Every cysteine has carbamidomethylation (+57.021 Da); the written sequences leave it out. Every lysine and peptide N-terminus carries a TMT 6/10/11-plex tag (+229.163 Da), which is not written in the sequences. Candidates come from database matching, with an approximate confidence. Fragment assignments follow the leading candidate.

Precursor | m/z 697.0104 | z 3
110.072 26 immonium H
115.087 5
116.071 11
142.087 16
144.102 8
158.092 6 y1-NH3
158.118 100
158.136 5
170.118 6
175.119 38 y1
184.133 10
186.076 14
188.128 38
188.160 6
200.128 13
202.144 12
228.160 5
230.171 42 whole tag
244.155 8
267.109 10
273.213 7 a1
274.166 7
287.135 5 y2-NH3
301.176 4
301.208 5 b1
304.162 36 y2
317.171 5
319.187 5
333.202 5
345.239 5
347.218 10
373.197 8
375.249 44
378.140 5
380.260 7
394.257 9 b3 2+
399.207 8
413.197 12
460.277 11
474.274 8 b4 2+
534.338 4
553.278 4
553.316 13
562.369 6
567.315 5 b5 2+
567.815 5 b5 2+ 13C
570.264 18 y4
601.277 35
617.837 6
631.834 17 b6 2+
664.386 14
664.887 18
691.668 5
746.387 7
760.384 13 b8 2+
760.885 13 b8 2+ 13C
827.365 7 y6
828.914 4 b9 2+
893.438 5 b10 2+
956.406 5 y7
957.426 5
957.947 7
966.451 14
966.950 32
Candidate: AKECWEQEHEER (firm, 99%)
Mods: only the fixed ones
Elemental formula: C83[13C]8H139N23[15N]2O29S
Bonds covered: 9 of 11
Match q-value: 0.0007
Protein: Troponin I, slow skeletal muscle (Tnni1, Q9WUZ5)
Location: 26-37
Species: Mus musculus

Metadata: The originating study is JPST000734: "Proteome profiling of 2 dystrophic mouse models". Taxon: Mus musculus. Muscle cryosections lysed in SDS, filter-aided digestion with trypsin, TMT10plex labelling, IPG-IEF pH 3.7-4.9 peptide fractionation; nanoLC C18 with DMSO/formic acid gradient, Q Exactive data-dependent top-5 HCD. Sample conditions: strain: C57BL/6 background; material: tibialis anterior muscle; health: mixed: healthy and Duchenne muscular dystrophy models; time: 16 weeks of age; multiplexed genotypes: wild type, mdx, mdx52 (3 mice each); fraction: IEF fraction 62. The digestion used trypsin. The measurements used Q Exactive as the mass spectrometer and HCD for fragmentation.